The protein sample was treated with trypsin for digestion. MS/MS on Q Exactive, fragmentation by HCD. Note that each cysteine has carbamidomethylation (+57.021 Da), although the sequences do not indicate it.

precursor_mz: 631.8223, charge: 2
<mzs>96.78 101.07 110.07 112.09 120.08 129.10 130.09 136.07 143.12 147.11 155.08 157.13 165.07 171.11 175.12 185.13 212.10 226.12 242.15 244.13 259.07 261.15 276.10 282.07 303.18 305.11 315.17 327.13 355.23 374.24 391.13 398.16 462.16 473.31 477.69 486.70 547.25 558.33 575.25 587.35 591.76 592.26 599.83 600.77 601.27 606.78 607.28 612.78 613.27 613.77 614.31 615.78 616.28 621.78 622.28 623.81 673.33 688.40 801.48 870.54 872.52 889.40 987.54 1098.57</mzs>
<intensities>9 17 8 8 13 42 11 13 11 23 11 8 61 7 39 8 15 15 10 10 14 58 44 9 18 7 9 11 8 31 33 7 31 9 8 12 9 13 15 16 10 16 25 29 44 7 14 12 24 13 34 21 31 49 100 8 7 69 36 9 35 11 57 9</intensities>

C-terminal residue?
Lysine, K.

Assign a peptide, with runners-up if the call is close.
  M[+15.9949]QDAITNVINK | 0.99

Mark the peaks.
101.07 is imm. Q | 129.10 is y1-H2O | 130.09 is y1-NH3 | 147.11 is y1 | 212.10 is b2-CH4SO | 244.13 is y2-NH3 | 259.07 is b2-NH3 | 261.15 is y2 | 276.10 is b2 | 315.17 is internal TNV | 327.13 is b3-CH4SO | 374.24 is y3 | 391.13 is b3 | 398.16 is b4-CH4SO | 462.16 is b4 | 473.31 is y4 | 547.25 is a5 | 575.25 is b5 | 587.35 is y5 | 599.83 is precursor-CH4SO^2 | 688.40 is y6 | 801.48 is y7 | 872.52 is y8 | 889.40 is b8 | 987.54 is y9 | 1098.57 is y10-NH3

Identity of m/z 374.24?
m/z: 374.24 | Ion: y3 | Description: the last 3 residues (INK), charge 1+

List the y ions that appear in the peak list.
y1, y2, y3, y4, y5, y6, y7, y8 and y9.